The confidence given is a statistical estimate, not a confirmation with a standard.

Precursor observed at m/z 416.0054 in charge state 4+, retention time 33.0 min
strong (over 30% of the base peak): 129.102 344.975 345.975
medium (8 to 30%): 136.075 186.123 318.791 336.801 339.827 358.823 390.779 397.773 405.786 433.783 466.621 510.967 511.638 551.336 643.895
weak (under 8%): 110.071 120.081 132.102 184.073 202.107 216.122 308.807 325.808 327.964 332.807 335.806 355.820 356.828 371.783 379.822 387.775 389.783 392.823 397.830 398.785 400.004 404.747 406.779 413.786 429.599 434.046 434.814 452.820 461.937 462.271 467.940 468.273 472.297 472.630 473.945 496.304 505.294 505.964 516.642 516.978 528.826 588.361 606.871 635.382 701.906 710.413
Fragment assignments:
y1 132.102
imm(Y) 136.075
b6-NH3²⁺ 404.747
b10³⁺ 429.599
b11³⁺ 472.297
b11³⁺ M+1 472.630
y12³⁺ 511.638
b8²⁺ 551.336
b9-NH3²⁺ 606.871
b10-NH3²⁺ 635.382
b10²⁺ 643.895
Match: KVRVWRYLKGKDL
Match probability: 90%
Calculated monoisotopic mass: 1659.9937 Da
Precursor mass error: -0.7 ppm
Intensity explained: 14%
Backbone bonds with an ion: 5 of 12
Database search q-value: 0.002
Protein: Agrin (AGRN, O00468)
Location: 67-79
Protein's organism: Homo sapiens

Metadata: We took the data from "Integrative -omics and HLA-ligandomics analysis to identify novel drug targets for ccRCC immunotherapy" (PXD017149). The origin of the sample is Homo sapiens. Recorded for this sample: material: tumor tissue; clinical group: clear cell renal cell carcinoma; extract: HLA class II peptides (Tü39 and L243 immunoprecipitation). The samples were not digested with a protease. Instrument used: LTQ Orbitrap. Fragmentation used: HCD.